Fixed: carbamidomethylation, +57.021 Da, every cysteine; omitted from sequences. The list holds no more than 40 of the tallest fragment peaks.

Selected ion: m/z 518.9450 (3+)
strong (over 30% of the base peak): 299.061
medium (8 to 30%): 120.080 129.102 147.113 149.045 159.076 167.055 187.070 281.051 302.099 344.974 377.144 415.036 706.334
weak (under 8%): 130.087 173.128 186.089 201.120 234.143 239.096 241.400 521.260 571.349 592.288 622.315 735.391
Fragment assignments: y_1 +K = 147.113 | y_2 +S = 234.143 | y_5 +ADT = 521.260 | y_6 +A = 592.288 | y_7 +N = 706.334 | y_1-H2O = 129.102 | y_1-NH3 = 130.087 | imm. F = 120.080
Interpretation: KVLFTM(ox)INAADTSK
Probability correct: 0.90
Modifications: oxidation on M6; Molecular formula: C68H115N17O22S; Monoisotopic mass: 1553.8123 Da; Protein match: Iron-compound ABC transporter, iron compound-binding protein (SPD_0915, A0A0H2ZRN8); Position in protein: 208-221; Taxon: Streptococcus pneumoniae; Measured neutral mass: 1553.813 Da

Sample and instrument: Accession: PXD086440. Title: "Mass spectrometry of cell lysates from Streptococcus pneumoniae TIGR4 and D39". The study's record names Streptococcus pneumoniae TIGR4 and Streptococcus pneumoniae D39. Sample details: strain: TIGR4; genotype: wild type; material: cell lysate; extract: size-exclusion fractions 4-5, >10 kDa, SDS-PAGE band. The peptides come from proteins digested with trypsin. Instrument | Q Exactive HF.